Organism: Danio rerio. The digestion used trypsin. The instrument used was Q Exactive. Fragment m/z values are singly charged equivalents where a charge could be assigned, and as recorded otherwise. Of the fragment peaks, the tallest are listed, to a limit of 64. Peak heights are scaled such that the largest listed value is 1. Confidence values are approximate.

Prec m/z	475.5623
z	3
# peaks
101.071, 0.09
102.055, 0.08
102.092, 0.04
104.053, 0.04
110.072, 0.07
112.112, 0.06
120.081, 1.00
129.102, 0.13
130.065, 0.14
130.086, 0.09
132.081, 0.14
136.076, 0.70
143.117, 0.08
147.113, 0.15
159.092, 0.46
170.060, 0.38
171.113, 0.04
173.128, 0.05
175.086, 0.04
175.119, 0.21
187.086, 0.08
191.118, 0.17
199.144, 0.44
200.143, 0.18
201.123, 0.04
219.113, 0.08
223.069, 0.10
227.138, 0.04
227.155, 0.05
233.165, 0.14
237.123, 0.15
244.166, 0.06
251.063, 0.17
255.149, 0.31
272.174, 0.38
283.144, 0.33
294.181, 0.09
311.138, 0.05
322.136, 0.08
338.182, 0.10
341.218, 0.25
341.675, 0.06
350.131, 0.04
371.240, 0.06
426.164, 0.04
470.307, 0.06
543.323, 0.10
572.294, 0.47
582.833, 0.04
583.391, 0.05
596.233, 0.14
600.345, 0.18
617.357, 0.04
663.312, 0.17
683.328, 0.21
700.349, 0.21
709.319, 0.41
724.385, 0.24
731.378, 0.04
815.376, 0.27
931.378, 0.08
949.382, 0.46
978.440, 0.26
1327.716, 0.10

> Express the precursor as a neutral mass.
1423.665 Da [(m/z − 1.00728) × 3].

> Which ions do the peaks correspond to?
175.119 → y1
338.182 → y2
572.294 → y4
700.349 → y5
815.376 → y6
978.440 → y7
683.328 → y5-NH3
272.174 → a2
426.164 → int FYD
101.071 → imm. Q
110.072 → imm. H
120.081 → imm. F
136.076 → imm. Y
159.092 → imm. W

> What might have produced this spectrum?
- WLFYDQPHYR	99%

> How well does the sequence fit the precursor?
The computed m/z is 475.5630; the error is therefore -1.6 ppm.